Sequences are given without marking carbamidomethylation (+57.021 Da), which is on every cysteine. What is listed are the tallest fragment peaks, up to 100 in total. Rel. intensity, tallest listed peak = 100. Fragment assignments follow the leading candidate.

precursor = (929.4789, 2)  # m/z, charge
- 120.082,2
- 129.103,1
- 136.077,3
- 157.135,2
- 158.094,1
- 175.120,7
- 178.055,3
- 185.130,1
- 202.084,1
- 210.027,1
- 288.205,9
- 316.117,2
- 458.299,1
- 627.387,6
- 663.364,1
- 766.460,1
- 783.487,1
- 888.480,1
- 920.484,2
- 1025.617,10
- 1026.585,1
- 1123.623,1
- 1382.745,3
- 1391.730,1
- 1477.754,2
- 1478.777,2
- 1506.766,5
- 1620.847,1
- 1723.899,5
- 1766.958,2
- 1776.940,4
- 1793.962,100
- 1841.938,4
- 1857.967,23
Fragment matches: 157.135: a2, 158.094: y1-NH3, 175.120: y1, 185.130: b2, 288.205: y2, 627.387: y5, 663.364: y11++, 766.460: y6-NH3, 783.487: y6, 920.484: prec-H2O++, 1025.617: y8, 1123.623: y9-NH3, 1506.766: b14-CH4SO, 1857.967: prec
Candidate sequences: {"ALNSM[Oxidation]GQDLERPLELR": 0.90}
Molecular formula: C77H132N24O27S
Monoisotopic mass: 1856.9414 Da
Error: +1.0 ppm
Protein's organism: Homo sapiens
Precursor neutral mass: 1856.943 Da
Residues the ladder does not order: A1-L2, N3-M5, G6-D8, L9-E10, P12-E14

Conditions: Sampled organism(s): Homo sapiens. The sample: strain: Jurkat clone E6-1; material: cells; medium: RPMI-1640 with 10% FBS. The protease here was trypsin. Spectra were acquired on Q Exactive. Note that fragments of known charge are reported as if singly charged.